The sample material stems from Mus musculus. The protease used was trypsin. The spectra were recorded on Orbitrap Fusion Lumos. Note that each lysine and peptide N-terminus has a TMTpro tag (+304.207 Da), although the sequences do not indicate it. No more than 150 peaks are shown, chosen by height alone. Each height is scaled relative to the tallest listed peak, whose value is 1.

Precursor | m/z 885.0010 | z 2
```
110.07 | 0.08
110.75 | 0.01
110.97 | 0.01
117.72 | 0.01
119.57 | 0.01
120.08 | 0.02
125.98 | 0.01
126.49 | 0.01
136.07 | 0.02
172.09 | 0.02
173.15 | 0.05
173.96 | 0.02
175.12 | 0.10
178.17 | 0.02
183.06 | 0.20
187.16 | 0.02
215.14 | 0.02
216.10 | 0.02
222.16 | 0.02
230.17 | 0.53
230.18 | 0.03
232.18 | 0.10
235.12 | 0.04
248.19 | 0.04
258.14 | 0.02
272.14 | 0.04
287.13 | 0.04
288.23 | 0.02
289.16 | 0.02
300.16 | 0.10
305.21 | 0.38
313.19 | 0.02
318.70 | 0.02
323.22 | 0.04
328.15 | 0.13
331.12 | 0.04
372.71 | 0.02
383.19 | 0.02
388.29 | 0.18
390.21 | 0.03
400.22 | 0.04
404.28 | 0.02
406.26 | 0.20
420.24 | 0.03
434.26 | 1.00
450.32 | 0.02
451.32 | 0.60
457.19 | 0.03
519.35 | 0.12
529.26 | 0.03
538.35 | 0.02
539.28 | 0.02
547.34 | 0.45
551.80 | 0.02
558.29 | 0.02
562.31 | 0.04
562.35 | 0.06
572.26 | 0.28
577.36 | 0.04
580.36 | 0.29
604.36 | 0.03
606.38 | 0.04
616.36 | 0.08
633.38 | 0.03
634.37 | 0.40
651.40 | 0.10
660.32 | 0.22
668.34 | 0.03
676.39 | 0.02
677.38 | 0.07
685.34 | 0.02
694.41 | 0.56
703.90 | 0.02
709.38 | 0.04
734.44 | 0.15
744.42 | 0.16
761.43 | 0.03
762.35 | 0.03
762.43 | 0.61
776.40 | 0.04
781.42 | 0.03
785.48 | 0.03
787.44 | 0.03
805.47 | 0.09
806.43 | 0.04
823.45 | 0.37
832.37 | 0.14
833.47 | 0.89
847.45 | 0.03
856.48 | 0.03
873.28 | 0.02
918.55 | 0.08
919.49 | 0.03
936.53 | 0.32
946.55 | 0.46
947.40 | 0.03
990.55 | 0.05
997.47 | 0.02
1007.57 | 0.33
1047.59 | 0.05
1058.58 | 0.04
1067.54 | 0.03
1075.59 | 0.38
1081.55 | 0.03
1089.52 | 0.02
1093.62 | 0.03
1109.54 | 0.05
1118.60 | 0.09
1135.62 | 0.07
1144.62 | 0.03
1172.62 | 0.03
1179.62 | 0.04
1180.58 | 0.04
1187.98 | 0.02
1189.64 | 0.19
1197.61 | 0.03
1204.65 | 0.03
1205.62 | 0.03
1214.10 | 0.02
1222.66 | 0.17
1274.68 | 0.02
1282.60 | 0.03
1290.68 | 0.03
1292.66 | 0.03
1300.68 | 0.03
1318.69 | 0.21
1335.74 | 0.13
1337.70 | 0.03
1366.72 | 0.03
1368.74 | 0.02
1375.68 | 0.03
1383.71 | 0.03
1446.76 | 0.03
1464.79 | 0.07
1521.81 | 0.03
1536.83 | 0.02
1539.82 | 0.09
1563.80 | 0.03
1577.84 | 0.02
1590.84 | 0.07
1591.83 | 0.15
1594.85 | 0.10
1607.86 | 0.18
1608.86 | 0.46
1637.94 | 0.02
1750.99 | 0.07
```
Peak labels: 451.32 y1+ +K; 580.36 y2+ +E; 694.41 y3+ +N; 823.45 y4+ +E; 936.53 y5+ +L; 1007.57 y6+ +A; 1135.62 y7+ +Q; 1222.66 y8+ +S; 1335.74 y9+ +L; 434.26 b1+ +E; 547.34 b2+ +L; 634.37 b3+ +S; 762.43 b4+ +Q; 833.47 b5+ +A; 946.55 b6+ +L; 1075.59 b7+ +E; 1189.64 b8+ +N; 1318.69 b9+ +E; 562.35 y2-H2O+; 676.39 y3-H2O+; 677.38 y3-NH3+; 806.43 y4-NH3+; 990.55 y6-NH3+; 1118.60 y7-NH3+; 1204.65 y8-H2O+; 1205.62 y8-NH3+; 616.36 b3-H2O+; 744.42 b4-H2O+; 1058.58 b7-NH3+; 1300.68 b9-H2O+; 406.26 a1+; 519.35 a2+; 606.38 a3+; 734.44 a4+; 805.47 a5+; 918.55 a6+; 1290.68 a9+; 216.10 internal-SQ; 287.13 internal-SQA; 313.19 internal-QAL; 400.22 internal-LSQA; 305.21 intact tag
Shortlist:
1. ELSQALENEK, probability 0.99
Modified residues: only the fixed ones
Monoisotopic mass: 1767.9864 Da
Error: +0.6 ppm
Share of listed intensity explained: 62%
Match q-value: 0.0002
Protein: Golgb1 protein (Golgb1, B2RWW2)
Position in protein: 1849-1858
Measured neutral mass: 1767.987 Da